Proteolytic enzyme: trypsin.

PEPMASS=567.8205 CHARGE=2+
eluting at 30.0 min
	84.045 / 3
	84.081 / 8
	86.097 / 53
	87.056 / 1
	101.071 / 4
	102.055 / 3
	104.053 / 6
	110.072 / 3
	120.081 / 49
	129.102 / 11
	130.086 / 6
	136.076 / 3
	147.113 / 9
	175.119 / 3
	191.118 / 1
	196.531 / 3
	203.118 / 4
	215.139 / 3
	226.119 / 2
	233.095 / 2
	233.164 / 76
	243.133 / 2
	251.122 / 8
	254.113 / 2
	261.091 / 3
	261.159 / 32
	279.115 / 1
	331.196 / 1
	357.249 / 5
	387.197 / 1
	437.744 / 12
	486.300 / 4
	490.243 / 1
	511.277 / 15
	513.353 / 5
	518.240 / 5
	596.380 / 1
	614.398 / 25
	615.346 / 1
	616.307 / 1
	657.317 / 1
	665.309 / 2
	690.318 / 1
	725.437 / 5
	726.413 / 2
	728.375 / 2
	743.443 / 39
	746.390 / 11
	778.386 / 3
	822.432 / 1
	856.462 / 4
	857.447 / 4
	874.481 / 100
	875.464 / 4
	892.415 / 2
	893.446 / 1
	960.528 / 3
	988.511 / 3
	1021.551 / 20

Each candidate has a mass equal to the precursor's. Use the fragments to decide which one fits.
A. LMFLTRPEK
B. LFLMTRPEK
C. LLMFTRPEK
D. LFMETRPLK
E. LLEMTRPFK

D

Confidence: 0.99
Interpreted peaks: 147.113 [y1+]; 357.249 [y3+]; 513.353 [y4+]; 614.398 [y5+]; 743.443 [y6+]; 874.481 [y7+]; 437.744 [y7++]; 1021.551 [y8+]; 511.277 [y8++]; 261.159 [b2+]; 778.386 [b6+]; 129.102 [y1-H2O+]; 130.086 [y1-NH3+]; 725.437 [y6-H2O+]; 726.413 [y6-NH3+]; 856.462 [y7-H2O+]; 233.164 [a2+]; 233.095 [int ME-CO]; 251.122 [int FM-CO]; 261.091 [int ME]; 279.115 [int FM]; 387.197 [int ETR]; 518.240 [int METR]; 84.045 [immonium E-H2O]; 84.081 [immonium K-NH3]; 86.097 [immonium L/I]; 102.055 [immonium E]; 104.053 [immonium M]; 120.081 [immonium F]